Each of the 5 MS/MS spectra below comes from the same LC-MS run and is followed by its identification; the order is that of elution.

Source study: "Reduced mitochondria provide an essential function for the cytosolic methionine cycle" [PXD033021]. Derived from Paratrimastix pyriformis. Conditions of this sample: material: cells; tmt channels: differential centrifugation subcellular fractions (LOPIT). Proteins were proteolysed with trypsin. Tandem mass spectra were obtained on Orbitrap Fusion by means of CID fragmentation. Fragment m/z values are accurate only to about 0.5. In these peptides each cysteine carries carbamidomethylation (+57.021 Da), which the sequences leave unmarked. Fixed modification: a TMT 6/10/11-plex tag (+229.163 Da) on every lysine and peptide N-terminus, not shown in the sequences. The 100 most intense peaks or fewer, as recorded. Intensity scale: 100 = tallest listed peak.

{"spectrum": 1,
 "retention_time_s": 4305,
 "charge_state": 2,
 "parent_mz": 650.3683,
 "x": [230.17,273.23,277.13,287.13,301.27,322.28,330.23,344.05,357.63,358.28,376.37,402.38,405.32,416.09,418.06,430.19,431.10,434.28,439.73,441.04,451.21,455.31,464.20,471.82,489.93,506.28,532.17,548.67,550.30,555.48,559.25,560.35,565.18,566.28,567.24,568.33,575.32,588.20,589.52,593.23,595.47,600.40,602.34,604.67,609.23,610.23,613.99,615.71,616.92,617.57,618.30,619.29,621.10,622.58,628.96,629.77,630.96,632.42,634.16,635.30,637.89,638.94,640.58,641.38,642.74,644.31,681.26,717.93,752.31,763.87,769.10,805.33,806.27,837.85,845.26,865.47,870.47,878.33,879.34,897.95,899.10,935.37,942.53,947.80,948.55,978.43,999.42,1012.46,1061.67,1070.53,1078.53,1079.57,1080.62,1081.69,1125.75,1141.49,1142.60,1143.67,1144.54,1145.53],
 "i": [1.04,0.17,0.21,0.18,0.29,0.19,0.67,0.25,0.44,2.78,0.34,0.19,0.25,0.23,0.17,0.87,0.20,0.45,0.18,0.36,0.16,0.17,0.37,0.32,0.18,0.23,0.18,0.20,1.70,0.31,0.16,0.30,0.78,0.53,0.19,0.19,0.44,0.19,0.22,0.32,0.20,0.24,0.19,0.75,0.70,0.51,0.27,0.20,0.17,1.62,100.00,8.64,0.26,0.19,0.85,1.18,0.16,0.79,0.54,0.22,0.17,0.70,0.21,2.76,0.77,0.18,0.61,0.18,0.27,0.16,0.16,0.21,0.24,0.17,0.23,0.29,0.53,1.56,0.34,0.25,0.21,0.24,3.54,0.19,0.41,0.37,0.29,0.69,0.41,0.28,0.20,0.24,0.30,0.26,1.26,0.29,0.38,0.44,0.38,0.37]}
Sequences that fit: {"QPPEAILM(+15.99)R": "90%"}
Fragment matches: 358.28: b1, 641.38: parent-H2O++, 942.53: y8

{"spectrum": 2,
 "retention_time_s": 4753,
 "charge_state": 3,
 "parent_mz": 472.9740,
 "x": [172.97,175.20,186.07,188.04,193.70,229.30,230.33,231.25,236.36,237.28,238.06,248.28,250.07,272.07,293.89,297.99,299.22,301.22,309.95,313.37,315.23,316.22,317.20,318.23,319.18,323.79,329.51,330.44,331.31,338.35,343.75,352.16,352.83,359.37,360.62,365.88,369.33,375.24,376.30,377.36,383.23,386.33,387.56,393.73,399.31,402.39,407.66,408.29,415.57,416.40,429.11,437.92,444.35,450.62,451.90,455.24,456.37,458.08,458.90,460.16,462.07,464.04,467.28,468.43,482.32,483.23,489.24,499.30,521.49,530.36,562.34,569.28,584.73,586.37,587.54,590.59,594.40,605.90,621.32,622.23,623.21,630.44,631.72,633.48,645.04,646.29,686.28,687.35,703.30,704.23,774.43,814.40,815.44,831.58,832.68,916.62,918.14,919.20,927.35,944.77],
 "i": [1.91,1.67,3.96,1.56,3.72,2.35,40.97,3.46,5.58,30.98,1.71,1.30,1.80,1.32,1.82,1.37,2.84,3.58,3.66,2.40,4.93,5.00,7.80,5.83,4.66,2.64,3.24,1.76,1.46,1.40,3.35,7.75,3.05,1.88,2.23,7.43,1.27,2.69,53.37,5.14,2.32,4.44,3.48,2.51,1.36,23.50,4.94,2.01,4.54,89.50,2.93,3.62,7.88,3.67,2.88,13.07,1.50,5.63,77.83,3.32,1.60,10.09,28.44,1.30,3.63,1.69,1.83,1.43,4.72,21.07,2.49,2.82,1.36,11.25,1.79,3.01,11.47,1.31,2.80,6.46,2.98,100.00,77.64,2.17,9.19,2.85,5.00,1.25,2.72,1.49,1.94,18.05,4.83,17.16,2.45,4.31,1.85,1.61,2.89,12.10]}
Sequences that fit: {"RLFGQLPK": "99%"}
Fragment matches: 237.28: y2++, 376.30: y1, 377.36: y1 M+1, 416.40: b5++, 455.24: y2-H2O, 456.37: y2-H2O M+1, 464.04: b6-H2O++, 467.28: parent-H2O+++, 586.37: y3, 587.54: y3 M+1, 831.58: b5, 832.68: b5 M+1, 944.77: b6

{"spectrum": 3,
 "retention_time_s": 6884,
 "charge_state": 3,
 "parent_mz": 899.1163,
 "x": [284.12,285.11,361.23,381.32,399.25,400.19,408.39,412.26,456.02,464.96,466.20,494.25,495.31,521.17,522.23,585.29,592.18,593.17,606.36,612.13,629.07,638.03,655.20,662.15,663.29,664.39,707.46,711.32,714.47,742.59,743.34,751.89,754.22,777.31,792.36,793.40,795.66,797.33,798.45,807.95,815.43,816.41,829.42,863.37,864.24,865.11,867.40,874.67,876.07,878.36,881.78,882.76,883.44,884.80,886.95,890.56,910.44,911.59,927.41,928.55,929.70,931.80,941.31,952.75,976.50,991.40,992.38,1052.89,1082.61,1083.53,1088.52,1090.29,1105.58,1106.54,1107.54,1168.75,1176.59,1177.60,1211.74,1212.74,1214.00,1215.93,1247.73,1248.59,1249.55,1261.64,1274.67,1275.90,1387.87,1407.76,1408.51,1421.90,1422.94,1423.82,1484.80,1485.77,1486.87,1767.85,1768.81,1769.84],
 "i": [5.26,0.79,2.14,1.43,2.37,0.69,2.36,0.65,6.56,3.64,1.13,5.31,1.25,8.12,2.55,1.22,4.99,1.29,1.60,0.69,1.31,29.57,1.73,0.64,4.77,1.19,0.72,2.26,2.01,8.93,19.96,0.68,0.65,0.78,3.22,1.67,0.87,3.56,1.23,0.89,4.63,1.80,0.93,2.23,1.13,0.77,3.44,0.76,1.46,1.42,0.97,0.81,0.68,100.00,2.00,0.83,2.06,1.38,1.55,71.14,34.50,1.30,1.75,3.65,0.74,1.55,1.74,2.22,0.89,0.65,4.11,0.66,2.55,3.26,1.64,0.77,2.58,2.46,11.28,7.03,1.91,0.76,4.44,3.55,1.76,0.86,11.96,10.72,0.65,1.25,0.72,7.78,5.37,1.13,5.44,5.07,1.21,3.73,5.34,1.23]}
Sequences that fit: {"LGGQETIPGEPLPADQAEAACWR": "99%"}
Fragment matches: 361.23: y2, 521.17: y3, 522.23: y3 M+1, 592.18: y4, 593.17: y4 M+1, 638.03: y11++, 663.29: y5, 664.39: y5 M+1, 711.32: b12++, 714.47: b5, 743.34: y13++, 792.36: y6, 793.40: y6 M+1, 797.33: b6-H2O, 798.45: b6-H2O M+1, 815.43: b6, 816.41: b6 M+1, 863.37: y7, 864.24: y7 M+1, 884.80: y16++, 910.44: b7-H2O, 911.59: b7-H2O M+1, 928.55: b7, 929.70: b7 M+1, 952.75: b17++, 1052.89: b19++, 1106.54: y9, 1107.54: y9 M+1, 1211.74: b10, 1212.74: b10 M+1, 1274.67: y11, 1421.90: b12, 1422.94: b12 M+1, 1484.80: y13, 1485.77: y13 M+1, 1767.85: y16

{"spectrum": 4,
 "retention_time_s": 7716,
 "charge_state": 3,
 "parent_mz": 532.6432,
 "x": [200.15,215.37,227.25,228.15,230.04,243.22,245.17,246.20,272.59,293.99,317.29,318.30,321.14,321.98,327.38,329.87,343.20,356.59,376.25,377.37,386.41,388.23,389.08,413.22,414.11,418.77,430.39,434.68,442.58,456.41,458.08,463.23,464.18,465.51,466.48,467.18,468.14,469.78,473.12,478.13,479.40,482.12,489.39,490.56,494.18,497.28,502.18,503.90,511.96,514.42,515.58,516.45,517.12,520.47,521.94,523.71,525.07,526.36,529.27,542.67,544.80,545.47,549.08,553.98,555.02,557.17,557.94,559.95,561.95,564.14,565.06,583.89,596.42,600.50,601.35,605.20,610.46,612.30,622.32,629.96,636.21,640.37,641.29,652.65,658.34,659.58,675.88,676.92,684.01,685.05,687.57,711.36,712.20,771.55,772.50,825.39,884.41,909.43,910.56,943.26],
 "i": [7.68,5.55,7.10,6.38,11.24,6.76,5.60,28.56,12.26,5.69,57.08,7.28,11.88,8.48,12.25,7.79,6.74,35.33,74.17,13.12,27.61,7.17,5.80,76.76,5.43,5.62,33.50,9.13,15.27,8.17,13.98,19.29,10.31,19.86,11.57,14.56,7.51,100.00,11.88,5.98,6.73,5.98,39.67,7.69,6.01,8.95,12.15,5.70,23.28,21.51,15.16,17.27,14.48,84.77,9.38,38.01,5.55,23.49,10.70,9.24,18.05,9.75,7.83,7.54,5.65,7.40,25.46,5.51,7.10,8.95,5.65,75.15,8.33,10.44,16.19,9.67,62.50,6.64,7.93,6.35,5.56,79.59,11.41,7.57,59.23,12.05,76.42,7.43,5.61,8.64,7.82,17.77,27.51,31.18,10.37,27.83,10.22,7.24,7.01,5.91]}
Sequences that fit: {"GCPPALLEVLAAR": "99%"}
Fragment matches: 246.20: y2, 317.29: y3, 329.87: y6++, 386.41: y7++, 413.22: b6++, 430.39: y4, 469.78: b7++, 529.27: y5, 583.89: b9++, 640.37: b10++, 658.34: y6, 675.88: b11++, 711.36: b12++, 771.55: y7, 772.50: y7 M+1, 825.39: b6, 884.41: y8

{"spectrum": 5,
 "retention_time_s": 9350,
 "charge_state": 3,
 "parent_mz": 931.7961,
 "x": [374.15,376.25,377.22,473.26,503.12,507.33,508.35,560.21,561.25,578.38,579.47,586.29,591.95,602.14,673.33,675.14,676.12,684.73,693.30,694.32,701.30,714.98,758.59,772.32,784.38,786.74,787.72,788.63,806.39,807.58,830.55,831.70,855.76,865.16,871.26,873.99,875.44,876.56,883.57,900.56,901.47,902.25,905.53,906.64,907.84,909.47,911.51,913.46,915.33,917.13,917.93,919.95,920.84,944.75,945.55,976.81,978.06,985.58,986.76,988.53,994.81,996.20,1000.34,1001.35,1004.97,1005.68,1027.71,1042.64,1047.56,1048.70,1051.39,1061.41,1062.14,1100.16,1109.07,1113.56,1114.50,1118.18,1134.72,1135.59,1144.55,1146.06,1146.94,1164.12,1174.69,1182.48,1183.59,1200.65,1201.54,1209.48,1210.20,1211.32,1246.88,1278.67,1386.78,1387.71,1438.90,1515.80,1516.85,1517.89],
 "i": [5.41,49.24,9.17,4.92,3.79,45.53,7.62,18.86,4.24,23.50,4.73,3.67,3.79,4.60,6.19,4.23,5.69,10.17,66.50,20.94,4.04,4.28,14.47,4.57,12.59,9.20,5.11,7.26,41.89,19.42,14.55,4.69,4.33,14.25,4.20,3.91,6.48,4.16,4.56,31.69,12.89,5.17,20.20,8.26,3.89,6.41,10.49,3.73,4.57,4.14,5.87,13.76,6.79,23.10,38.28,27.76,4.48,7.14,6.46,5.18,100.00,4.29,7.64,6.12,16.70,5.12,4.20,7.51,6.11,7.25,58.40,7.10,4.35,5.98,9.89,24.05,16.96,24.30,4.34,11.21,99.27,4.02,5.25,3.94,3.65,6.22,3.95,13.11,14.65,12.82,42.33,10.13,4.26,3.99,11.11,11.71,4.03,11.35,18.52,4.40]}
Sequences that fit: {"FDYESELSWEGSSAAVLDAMK": "99%"}
Fragment matches: 376.25: y1, 507.33: y2, 508.35: y2 M+1, 578.38: y3, 579.47: y3 M+1, 693.30: y4, 694.32: y4 M+1, 758.59: b10++, 784.38: b4, 786.74: b11++, 806.39: y5, 807.58: y5 M+1, 830.55: b12++, 865.16: b13-H2O++, 873.99: b13++, 900.56: b14-H2O++, 905.53: y6, 906.64: y6 M+1, 909.47: b14++, 944.75: b15++, 994.81: b16++, 1005.68: y17++, 1047.56: y8, 1051.39: b17++, 1113.56: b7, 1114.50: b7 M+1, 1134.72: y9, 1200.65: b8 or b20-H2O++, 1209.48: b20++ or y20++, 1278.67: y11, 1386.78: b9, 1387.71: b9 M+1, 1515.80: b10